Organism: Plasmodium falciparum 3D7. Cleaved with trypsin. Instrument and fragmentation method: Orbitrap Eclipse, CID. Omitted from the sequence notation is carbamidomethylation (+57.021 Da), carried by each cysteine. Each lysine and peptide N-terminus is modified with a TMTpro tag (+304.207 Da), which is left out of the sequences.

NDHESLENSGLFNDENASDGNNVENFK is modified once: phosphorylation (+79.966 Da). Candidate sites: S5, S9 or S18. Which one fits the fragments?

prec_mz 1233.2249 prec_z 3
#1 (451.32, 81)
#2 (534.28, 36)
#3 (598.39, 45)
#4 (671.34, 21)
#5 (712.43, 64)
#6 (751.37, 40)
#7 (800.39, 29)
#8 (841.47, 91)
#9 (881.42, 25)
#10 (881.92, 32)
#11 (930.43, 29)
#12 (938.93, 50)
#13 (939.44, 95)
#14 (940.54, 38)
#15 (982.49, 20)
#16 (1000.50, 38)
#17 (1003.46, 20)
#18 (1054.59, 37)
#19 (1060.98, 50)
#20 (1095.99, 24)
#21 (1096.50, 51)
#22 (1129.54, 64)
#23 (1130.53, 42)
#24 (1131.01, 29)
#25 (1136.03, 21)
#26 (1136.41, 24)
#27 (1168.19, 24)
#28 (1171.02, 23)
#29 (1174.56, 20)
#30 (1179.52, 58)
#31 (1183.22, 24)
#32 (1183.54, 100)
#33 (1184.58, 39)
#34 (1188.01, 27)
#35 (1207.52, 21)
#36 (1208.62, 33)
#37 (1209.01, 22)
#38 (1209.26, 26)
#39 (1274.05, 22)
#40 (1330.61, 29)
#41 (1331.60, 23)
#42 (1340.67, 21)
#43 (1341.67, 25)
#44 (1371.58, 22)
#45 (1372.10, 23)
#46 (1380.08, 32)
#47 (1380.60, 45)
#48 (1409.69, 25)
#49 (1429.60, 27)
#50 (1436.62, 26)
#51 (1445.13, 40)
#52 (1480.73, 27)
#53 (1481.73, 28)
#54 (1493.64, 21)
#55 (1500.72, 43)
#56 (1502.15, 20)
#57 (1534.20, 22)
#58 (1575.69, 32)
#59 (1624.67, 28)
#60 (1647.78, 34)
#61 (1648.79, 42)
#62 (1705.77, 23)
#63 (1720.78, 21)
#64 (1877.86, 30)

Result: site S18, NDHESLENSGLFNDENAS(+79.97)DGNNVENFK. When tested against b14++ at 938.93, b11 at 1500.72 and b12 at 1647.78, the placement at S18 holds and the placement at S9 does not. Fits S18, not S5: b14++ at 938.93, b7 at 1129.54 and b11 at 1500.72.

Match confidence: very high, 99%
Ions assigned: y1 451.32 | b2 534.28 | y2 598.39 | b3 671.34 | y3 712.43 | b4 800.39 | y4 841.47 | b13++ 881.42 | b13++ M+1 881.92 | b14-NH3++ 930.43 | b14++ 938.93 | b14++ M+1 939.44 | y5 940.54 | b6-H2O 982.49 | b6 1000.50 | b15++ 1003.46 | y6 1054.59 | b17++ 1095.99 | b17++ M+1 1096.50 | b7 1129.54 | b19-H3PO4++ 1188.01 | y8-NH3 1208.62 | b9 1330.61 | y9 1340.67 | y9 M+1 1341.67 | y10-H3PO4 1409.69 | y11-H3PO4 1480.73 | y11-H3PO4 M+1 1481.73 | b11 1500.72 | b12 1647.78 | b12 M+1 1648.79